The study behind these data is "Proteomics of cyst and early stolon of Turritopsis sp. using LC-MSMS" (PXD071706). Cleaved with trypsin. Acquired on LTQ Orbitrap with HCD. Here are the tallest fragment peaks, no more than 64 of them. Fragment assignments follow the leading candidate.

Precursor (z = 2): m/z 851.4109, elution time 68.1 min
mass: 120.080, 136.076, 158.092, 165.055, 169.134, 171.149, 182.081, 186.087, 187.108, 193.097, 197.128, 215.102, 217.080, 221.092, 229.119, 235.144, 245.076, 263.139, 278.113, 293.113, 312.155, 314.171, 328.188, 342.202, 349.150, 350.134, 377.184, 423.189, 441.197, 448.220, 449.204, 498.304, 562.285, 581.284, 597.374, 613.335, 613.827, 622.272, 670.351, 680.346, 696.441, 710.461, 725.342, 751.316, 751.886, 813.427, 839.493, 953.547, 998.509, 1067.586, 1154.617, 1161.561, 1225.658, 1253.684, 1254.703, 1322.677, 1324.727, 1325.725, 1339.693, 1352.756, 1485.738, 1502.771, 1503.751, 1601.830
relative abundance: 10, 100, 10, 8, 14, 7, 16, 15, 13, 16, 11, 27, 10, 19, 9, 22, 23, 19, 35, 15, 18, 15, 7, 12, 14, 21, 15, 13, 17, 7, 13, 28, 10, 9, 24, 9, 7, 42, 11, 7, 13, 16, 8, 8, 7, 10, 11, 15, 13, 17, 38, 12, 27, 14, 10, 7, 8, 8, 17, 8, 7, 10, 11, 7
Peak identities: 136.076 immonium Y, 622.272 y5, 350.134 b3, 221.092 b2, 312.155 internal-PVD, 441.197 internal-EPVD, 193.097 a2, 182.081 y1, 293.113 y2-H2O, 449.204 b4, 342.202 internal-EVL, 562.285 b5, 725.342 b6, 751.316 y6
Match: GYEVLYLIEPVDEY
Reliability: confident
Modified residues: none